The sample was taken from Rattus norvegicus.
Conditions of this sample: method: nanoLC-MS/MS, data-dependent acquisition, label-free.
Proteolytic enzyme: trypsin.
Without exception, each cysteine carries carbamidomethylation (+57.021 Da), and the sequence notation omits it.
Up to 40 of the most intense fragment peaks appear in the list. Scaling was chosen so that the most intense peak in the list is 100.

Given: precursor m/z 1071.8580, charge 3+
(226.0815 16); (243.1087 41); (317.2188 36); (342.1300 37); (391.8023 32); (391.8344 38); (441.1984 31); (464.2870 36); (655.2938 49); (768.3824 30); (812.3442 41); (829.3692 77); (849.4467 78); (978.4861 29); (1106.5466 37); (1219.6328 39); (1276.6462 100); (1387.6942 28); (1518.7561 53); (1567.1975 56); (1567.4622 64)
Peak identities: 1276.65 -> y12; 849.45 -> y8; 829.37 -> b8; 1518.76 -> y14; 655.29 -> internal-PDEVVD; 243.11 -> b2; 812.34 -> b8-17; 1219.63 -> y11; 342.13 -> internal-PDE; 1106.55 -> y10; 464.29 -> y4; 317.22 -> y3; 441.20 -> internal-PDEV; 978.49 -> y9; 1387.69 -> y13-17; 226.08 -> b2-17
Likeliest peptide: NQAEGDLTPDEVVDLVNQGLQEGEQAFGIK
Posterior probability: 90%
PTMs: none
Error: +1.5 ppm
Backbone bonds with an ion: 10 of 29
Protein's organism: Rattus norvegicus
Termini: one end was not made by the enzyme
Residues the ladder does not order: N1-Q2, A3-T8, P9-V16, N17-Q18, G23-A26, G28-K30